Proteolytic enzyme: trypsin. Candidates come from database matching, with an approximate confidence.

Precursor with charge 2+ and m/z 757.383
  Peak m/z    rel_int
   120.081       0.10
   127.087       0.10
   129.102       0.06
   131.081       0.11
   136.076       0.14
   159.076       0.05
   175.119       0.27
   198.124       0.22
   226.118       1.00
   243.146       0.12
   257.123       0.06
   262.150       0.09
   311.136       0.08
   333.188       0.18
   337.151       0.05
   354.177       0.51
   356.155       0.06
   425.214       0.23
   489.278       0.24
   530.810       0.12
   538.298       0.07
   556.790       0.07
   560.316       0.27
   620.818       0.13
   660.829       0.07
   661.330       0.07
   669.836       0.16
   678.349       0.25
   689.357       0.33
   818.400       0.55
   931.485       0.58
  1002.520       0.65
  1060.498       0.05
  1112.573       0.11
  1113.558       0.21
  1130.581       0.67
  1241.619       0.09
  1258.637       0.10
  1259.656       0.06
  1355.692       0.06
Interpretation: SAPQQALEEAGVASR
Estimated confidence: 0.99
Mods: none; Molecular formula: C62H104N20O24; Monoisotopic mass: 1512.7532 Da; Bonds covered: 12 of 14; Protein: HECT domain-containing protein (PTSG_09981, F2UNQ2); Precursor neutral mass: 1512.751 Da
Explained peaks:
131.081 → a2+
159.076 → b2+
175.119 → y1+
198.124 → PQ-CO internal
226.118 → PQ internal
257.123 → QQ internal
262.150 → y2+
333.188 → y3+
354.177 → PQQ internal
425.214 → APQQ internal
489.278 → y5+
538.298 → PQQAL internal
556.790 → y11-H2O++
560.316 → y6+
620.818 → y12-H2O++
669.836 → y13-NH3++
678.349 → y13++
689.357 → y7+
818.400 → y8+
931.485 → y9+
1002.520 → y10+
1112.573 → y11-H2O+
1113.558 → y11-NH3+
1130.581 → y11+
1241.619 → y12-NH3+
1258.637 → y12+
1355.692 → y13+